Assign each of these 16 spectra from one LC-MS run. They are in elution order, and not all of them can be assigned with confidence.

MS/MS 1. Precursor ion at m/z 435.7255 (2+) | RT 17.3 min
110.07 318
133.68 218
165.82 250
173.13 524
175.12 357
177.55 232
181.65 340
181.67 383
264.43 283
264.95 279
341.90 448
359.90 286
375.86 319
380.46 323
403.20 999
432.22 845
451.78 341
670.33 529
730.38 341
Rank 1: SLTHGAER
Confidence: medium, 70%
Assigned peaks: 175.12 (y(1) +R), 432.22 (y(4) +GAE), 670.33 (y(6) +TH), 173.13 (a(2)), 110.07 (immonium H)

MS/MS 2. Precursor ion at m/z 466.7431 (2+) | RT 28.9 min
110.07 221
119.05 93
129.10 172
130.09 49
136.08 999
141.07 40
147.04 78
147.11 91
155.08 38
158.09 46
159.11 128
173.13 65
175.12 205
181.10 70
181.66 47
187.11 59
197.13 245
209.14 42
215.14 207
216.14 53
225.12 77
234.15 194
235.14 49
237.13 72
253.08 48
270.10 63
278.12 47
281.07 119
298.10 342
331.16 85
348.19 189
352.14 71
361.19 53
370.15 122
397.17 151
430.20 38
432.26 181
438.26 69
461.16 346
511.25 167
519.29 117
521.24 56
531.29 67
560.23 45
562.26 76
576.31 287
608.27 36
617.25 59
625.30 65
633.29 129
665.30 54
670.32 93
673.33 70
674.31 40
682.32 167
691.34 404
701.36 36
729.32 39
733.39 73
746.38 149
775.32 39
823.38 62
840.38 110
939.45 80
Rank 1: SVLAENSGR
Confidence: medium, 80%
Assigned peaks: 175.12 (y(1) +R), 562.26 (y(5)), 633.29 (y(6) +A), 746.38 (y(7) +L), 187.11 (b(2) +SV), 701.36 (b(7)), 158.09 (y(1)-NH3), 159.11 (a(2))
Probably co-isolated: YC[Carbamidomethyl]HVGTGNYNSK (3+, m/z 467.21): 147.11 (y(1)), 234.15 (y(2)), 348.19 (y(3)), 461.16 (b(3)), 511.25 (y(4)), 560.23 (b(4)), 617.25 (b(5)), 625.30 (y(5)), 682.32 (y(6)), 775.32 (b(7)), 840.38 (y(8)), 939.45 (y(9))

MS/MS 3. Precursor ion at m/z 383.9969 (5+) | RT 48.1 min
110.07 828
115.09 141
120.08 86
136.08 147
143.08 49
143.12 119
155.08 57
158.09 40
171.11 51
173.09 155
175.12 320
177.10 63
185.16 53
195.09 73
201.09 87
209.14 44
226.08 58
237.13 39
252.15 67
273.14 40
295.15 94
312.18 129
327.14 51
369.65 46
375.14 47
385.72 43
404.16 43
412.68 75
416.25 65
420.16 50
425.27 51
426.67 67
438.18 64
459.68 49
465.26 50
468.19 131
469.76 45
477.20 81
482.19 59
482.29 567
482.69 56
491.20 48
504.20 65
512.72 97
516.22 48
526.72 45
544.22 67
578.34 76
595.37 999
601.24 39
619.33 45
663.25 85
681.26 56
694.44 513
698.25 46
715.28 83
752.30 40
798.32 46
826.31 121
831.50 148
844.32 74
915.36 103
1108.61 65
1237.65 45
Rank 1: VAAENGHENYHVLGLHR
Confidence: high, 99%
Precursor mass error: +1.7 ppm
From protein: Possible dioxygenase (Rv3161c, O53311)
Position in protein: 205-221
Species: Mycobacterium tuberculosis
Assigned peaks: 175.12 (y(1) +R), 312.18 (y(2) +H), 425.27 (y(3) +L), 482.29 (y(4) +G), 595.37 (y(5) +L), 694.44 (y(6) +V), 831.50 (y(7) +H), 416.25 (y(7)²⁺), 1108.61 (y(9) +NY), 1237.65 (y(10) +E), 619.33 (y(10)²⁺), 171.11 (b(2) +VA), 158.09 (y(1)-NH3), 295.15 (y(2)-NH3), 465.26 (y(4)-NH3), 578.34 (y(5)-NH3), 143.12 (a(2)), 115.09 (internal AA-CO), 143.08 (internal AA), 173.09 (internal AE-CO), 195.09 (internal GH), 201.09 (internal AE), 209.14 (internal HV-CO), 237.13 (internal HV), 438.18 (internal ENGH), 544.22 (internal HENY), 110.07 (immonium H), 136.08 (immonium Y)

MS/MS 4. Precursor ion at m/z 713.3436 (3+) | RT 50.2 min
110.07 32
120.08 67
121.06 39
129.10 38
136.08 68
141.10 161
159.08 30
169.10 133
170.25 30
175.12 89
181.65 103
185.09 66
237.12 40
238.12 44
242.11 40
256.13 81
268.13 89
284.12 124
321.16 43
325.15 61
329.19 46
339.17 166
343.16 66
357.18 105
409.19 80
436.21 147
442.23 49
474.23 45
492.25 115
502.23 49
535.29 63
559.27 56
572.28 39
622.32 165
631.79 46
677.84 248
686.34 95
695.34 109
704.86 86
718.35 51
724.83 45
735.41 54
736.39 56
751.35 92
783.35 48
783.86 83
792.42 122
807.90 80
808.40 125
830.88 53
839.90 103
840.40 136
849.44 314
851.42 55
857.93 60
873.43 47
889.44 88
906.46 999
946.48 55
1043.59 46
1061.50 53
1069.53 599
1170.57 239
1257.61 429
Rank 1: TGTTVLMATHDHHIVDSM[Oxidation]R
Confidence: fairly high, 90%
Precursor mass error: +2.1 ppm
From protein: Cell division ATP-binding protein FtsE (ftsE, O05779)
Position in protein: 188-206
Species: Mycobacterium tuberculosis
Assigned peaks: 175.12 (y(1) +R), 409.19 (y(3) +SM[Oxidation]), 873.43 (y(7)), 631.79 (y(10)²⁺ +HDH), 783.35 (y(13)²⁺ +MAT), 839.90 (y(14)²⁺ +L), 889.44 (y(15)²⁺ +V), 159.08 (b(2) +TG), 807.90 (b(15)²⁺), 718.35 (y(6)-H2O), 751.35 (y(13)-CH4SO²⁺), 830.88 (y(14)-H2O²⁺), 242.11 (b(3)-H2O), 343.16 (b(4)-H2O), 442.23 (b(5)-H2O), 110.07 (immonium H), 783.86 (y(13)²⁺ 13C), 808.40 (b(15)²⁺ 13C), 840.40 (y(14)²⁺ 13C)
Probably co-isolated: APSTYGGGLSVSSSR (2+, m/z 713.35): 169.10 (b(2)), 256.13 (b(3)), 357.18 (b(4)), 436.21 (y(4)), 622.32 (y(6)), 792.42 (y(8)), 849.44 (y(9)), 906.46 (y(10)), 1069.53 (y(11)), 1170.57 (y(12)), 1257.61 (y(13))

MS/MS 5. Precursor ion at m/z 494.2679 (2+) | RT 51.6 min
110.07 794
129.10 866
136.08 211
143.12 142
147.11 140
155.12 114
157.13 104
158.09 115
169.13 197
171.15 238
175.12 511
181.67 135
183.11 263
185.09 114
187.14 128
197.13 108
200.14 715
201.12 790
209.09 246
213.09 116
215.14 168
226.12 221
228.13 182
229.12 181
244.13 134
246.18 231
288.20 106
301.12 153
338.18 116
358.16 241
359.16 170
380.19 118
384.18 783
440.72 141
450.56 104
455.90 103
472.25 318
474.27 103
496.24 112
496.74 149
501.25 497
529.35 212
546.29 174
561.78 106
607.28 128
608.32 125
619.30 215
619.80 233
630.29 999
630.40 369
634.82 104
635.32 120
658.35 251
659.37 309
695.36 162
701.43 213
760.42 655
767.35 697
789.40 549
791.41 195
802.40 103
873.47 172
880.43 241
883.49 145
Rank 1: GGGDATQLLR
Confidence: fairly high, 85%
Precursor mass error: +6.8 ppm
From protein: Serine/threonine-protein kinase PknK (pknK, P9WI65)
Position in protein: 564-573
Species: Mycobacterium tuberculosis
Assigned peaks: 175.12 (y(1) +R), 288.20 (y(2) +L), 529.35 (y(4) +QL), 630.40 (y(5) +T), 701.43 (y(6) +A), 873.47 (y(8) +GD), 158.09 (y(1)-NH3)

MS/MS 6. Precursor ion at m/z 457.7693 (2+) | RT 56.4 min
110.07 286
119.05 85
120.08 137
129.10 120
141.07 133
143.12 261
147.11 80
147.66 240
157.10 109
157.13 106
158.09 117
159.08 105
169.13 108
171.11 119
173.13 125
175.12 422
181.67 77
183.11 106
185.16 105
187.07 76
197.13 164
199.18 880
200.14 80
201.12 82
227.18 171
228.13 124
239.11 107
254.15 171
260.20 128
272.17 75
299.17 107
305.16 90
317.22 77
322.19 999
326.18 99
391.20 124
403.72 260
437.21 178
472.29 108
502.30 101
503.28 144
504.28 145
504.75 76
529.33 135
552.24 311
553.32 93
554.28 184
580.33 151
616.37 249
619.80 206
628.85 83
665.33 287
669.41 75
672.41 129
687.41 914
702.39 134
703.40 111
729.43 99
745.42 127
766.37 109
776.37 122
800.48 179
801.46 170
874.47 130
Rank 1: NLASPTIAK
Confidence: fairly high, 85%
Precursor mass error: +0.8 ppm
From protein: Putative lipoprotein LprE (lprE, P9WK49)
Position in protein: 82-90
Species: Mycobacterium tuberculosis
Assigned peaks: 147.11 (y(1) +K), 529.33 (y(5)), 616.37 (y(6) +S), 687.41 (y(7) +A), 800.48 (y(8) +L), 228.13 (b(2) +NL), 299.17 (b(3) +A), 129.10 (y(1)-H2O), 201.12 (y(2)-NH3), 200.14 (a(2))

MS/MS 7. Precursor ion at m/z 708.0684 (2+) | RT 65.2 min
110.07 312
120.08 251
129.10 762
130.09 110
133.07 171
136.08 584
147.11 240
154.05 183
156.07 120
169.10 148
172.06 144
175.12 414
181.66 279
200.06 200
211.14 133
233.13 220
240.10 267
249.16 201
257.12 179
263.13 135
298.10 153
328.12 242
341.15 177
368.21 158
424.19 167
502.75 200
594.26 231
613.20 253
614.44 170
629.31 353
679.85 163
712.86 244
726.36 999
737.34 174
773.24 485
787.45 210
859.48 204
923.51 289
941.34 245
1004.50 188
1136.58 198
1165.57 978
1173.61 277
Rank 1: unknown
Seems to contain ions of: C[Carbamidomethyl]DAEHC[Carbamidomethyl]PAYLESTKPENVPYYQR (4+, m/z 707.57): 175.12 (y(1)), 613.20 (b(5)), 629.31 (y(4)), 726.36 (y(5)), 773.24 (b(6)), 1165.57 (y(9))

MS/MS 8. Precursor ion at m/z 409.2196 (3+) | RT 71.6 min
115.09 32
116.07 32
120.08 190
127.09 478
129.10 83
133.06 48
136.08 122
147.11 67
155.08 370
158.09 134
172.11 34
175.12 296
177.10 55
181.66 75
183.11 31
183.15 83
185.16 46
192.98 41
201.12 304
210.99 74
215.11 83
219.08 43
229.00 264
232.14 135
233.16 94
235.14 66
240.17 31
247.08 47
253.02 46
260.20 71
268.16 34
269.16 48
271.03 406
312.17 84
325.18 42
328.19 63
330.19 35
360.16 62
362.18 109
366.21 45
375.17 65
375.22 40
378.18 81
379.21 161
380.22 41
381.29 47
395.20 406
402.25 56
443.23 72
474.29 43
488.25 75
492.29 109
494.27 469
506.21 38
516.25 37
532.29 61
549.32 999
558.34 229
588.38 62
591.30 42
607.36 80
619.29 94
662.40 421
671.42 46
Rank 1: MKDMLIVYGR
Confidence: high, 99%
Precursor mass error: +0.9 ppm
From protein: Putative fatty-acid--CoA ligase FadD21 (fadD21, P9WQ49)
Position in protein: 460-469
Species: Mycobacterium tuberculosis
Assigned peaks: 175.12 (y(1) +R), 232.14 (y(2) +G), 395.20 (y(3) +Y), 494.27 (y(4) +V), 607.36 (y(5) +I), 375.17 (b(3) +MKD), 506.21 (b(4) +M), 619.29 (b(5) +L), 158.09 (y(1)-NH3), 215.11 (y(2)-NH3), 378.18 (y(3)-NH3), 591.30 (a(5)), 360.16 (internal DML), 488.25 (internal KDML), 136.08 (immonium Y)
Probably co-isolated: GPLGLGFR (2+, m/z 408.74): 155.08 (b(2)), 268.16 (b(3)), 325.18 (b(4)), 379.21 (y(3)), 492.29 (y(4)), 549.32 (y(5)), 662.40 (y(6))

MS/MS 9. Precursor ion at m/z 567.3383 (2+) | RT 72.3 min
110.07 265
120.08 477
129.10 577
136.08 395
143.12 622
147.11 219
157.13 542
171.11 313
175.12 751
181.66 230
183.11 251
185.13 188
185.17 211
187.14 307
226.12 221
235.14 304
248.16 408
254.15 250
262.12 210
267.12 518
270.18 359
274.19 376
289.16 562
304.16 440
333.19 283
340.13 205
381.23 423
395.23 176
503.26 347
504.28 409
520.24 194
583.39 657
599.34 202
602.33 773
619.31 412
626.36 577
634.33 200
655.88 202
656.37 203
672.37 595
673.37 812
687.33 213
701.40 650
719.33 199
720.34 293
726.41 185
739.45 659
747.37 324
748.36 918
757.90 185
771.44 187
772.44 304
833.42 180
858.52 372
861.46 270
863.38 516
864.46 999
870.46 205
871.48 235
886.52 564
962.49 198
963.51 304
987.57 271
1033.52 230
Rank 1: RVQLEIFTK
Confidence: low, 60%
Assigned peaks: 147.11 (y(1) +K), 248.16 (y(2) +T), 395.23 (y(3) +F), 626.36 (b(5)), 739.45 (b(6) +I), 886.52 (b(7) +F), 987.57 (b(8) +T), 129.10 (y(1)-H2O), 858.52 (a(7)), 120.08 (immonium F)
Probably co-isolated: GLVYVVVDNR (2+, m/z 567.32): 171.11 (b(2)), 175.12 (y(1)), 270.18 (b(3)), 289.16 (y(2)), 503.26 (y(4)), 602.33 (y(5)), 701.40 (y(6)), 864.46 (y(7))

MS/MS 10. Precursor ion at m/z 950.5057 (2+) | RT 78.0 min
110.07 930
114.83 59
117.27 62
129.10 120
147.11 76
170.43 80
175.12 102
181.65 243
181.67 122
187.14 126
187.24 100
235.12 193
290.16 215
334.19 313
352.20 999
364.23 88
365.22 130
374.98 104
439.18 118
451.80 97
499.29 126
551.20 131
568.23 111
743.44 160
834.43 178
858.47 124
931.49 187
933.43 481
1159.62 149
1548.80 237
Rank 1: none found

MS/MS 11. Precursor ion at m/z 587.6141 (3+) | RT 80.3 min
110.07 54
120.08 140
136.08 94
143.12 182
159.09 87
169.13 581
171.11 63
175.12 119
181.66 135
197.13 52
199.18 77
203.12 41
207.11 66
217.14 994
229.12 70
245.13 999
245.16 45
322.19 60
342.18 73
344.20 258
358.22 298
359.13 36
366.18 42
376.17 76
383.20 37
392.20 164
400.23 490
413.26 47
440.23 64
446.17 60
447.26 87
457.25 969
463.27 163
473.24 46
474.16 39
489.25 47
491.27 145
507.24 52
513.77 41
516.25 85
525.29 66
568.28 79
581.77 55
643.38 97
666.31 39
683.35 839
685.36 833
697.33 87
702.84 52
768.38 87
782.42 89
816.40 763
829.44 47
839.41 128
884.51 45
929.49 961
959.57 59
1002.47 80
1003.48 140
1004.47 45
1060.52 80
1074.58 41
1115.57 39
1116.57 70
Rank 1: unidentified
Seems to contain ions of: AVDDGWLYAAGDVNHR (3+, m/z 586.95): 171.11 (b(2)), 175.12 (y(1)), 525.29 (y(4)), 697.33 (y(6)), 768.38 (y(7)), 839.41 (y(8)), 1002.47 (y(9)), 1115.57 (y(10))

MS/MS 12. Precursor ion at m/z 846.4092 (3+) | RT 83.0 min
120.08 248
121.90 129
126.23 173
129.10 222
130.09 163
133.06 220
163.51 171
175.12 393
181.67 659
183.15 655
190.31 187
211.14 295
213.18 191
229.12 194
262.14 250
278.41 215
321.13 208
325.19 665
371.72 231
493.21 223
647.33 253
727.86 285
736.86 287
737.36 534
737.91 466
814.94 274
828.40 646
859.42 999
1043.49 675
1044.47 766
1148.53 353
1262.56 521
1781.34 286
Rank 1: not identified

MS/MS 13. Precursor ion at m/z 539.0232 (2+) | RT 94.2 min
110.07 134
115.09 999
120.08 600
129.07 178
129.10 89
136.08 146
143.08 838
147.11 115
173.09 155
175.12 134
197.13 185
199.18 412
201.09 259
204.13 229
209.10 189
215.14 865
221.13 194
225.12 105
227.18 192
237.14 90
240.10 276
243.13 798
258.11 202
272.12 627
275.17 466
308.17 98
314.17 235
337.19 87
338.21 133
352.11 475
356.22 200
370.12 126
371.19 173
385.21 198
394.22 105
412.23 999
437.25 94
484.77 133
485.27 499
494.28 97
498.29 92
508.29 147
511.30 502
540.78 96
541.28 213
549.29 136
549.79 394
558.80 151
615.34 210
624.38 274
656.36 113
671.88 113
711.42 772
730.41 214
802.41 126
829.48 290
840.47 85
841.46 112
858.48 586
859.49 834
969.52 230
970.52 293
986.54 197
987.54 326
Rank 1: no confident match
Seems to contain ions of: AAELLEQFSLVHAGK (3+, m/z 538.30): 143.08 (b(2)), 147.11 (y(1)), 204.13 (y(2)), 272.12 (b(3)), 275.17 (y(3)), 385.21 (b(4)), 412.23 (y(4)), 498.29 (b(5)), 511.30 (y(5)), 624.38 (y(6)), 711.42 (y(7)), 858.48 (y(8)), 986.54 (y(9))

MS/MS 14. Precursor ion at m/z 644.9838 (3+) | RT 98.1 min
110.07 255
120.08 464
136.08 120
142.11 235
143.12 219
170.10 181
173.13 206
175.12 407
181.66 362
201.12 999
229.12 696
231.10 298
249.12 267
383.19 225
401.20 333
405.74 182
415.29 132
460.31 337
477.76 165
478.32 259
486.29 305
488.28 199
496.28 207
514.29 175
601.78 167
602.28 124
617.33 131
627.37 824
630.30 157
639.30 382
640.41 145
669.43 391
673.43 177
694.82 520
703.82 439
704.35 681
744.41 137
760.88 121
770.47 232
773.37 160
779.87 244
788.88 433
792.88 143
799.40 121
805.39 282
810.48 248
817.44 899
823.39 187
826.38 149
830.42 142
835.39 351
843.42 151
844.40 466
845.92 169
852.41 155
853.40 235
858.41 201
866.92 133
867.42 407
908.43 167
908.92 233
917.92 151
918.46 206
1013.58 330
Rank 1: no confident match

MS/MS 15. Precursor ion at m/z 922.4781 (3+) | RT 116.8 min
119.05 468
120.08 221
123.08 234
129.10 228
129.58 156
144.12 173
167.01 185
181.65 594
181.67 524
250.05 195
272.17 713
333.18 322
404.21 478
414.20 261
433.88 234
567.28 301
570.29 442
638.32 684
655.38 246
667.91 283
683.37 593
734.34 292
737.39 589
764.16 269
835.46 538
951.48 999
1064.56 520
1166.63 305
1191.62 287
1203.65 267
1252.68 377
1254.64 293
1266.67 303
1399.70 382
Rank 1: not identified

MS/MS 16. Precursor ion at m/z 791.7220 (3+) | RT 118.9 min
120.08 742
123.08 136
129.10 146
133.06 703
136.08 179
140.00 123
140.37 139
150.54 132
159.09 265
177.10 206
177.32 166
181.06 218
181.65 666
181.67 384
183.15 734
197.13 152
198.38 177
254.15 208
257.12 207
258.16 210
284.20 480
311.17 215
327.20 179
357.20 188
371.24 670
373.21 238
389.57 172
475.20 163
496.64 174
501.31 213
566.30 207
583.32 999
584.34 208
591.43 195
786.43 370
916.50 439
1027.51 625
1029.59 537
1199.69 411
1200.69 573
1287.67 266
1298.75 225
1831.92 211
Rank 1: unknown

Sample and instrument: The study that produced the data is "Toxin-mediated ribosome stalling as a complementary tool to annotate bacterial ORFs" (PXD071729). This one is from Mycobacterium tuberculosis H37Rv. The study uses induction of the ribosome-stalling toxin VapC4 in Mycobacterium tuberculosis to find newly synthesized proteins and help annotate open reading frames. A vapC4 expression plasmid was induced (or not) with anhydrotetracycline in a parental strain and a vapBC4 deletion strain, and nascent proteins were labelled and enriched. The enzyme used for digestion was trypsin. Spectra were acquired on Orbitrap Eclipse.